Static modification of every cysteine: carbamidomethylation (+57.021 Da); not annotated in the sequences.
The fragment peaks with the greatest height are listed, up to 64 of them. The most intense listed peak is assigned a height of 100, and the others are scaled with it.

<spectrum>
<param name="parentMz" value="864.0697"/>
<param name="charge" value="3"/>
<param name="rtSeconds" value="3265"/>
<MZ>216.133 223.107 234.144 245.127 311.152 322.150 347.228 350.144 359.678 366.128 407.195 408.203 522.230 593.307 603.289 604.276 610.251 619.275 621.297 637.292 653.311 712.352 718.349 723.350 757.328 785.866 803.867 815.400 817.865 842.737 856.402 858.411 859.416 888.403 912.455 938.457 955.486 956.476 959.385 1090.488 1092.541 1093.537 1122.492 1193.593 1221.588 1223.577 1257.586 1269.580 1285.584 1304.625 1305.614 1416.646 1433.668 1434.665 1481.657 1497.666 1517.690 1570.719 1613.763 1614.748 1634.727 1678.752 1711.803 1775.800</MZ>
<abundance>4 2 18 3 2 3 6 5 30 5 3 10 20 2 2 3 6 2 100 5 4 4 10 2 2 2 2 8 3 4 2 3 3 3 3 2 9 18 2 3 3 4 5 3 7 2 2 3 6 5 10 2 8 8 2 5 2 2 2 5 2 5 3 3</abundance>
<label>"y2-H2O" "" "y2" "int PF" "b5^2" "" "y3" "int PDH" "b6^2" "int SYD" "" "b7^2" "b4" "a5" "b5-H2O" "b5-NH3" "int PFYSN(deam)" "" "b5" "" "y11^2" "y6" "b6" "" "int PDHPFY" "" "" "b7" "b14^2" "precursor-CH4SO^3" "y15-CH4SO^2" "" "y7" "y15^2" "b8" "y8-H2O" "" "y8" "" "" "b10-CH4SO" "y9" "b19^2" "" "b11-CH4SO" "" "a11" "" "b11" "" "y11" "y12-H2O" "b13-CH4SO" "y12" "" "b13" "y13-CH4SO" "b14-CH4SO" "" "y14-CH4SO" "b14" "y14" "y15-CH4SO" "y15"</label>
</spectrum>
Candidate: RSYDVPPPPM(ox)EPDHPFYSN(deam)ISK
Assignment confidence: 90%
Competing matches: RSYDVPPPP(ox)MEPDHPFYSN(deam)ISK (confidence 5%)
Modified residues: oxidation on M10 and deamidation on N19 | Mass error: +1.0 ppm | Bonds covered: 13 of 21 | Neutral mass: 2589.187 Da

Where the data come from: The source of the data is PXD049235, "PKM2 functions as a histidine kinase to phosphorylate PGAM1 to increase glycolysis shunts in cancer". Derived from Homo sapiens. The study asks how PGAM1 activity is upregulated in tumour cells and shows that PKM2 acts as a histidine kinase that phosphorylates PGAM1 at H11, which requires prior Src-mediated Y119 phosphorylation. Conditions of this sample: strain: A549; material: cells; extract: PGAM1 immunoprecipitate, in-gel digest. Enzyme: trypsin. Instrument: Q Exactive HF (fragmentation by HCD).